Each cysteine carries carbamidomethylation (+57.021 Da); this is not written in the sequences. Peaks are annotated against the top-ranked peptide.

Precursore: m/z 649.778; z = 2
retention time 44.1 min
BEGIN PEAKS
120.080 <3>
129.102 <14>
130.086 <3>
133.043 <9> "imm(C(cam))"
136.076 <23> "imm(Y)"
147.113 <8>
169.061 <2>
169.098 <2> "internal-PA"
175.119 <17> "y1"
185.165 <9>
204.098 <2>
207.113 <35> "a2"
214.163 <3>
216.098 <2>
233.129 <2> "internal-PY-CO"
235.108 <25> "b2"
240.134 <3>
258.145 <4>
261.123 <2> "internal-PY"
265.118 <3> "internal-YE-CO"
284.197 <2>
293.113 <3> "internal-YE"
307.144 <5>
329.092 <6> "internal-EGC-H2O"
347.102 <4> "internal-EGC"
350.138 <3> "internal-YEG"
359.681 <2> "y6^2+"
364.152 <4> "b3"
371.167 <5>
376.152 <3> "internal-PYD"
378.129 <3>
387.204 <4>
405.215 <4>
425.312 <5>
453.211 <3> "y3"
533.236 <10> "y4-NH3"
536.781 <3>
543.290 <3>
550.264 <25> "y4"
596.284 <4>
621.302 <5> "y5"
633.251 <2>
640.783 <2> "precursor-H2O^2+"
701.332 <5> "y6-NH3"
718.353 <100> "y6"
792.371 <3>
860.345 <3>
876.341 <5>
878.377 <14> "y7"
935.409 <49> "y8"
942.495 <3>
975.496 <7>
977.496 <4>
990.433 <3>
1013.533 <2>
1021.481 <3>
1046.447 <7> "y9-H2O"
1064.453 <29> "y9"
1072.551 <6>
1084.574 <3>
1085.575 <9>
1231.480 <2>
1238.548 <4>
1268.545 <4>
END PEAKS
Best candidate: AYEGCPAPYDR
Probability: 99%
Theoretical neutral mass: 1297.5397 Da; Explained intensity: 72%; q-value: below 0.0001

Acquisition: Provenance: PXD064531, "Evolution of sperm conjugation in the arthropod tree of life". Proteins were cut into peptides with trypsin. Acquisition instrument: Orbitrap Fusion Lumos.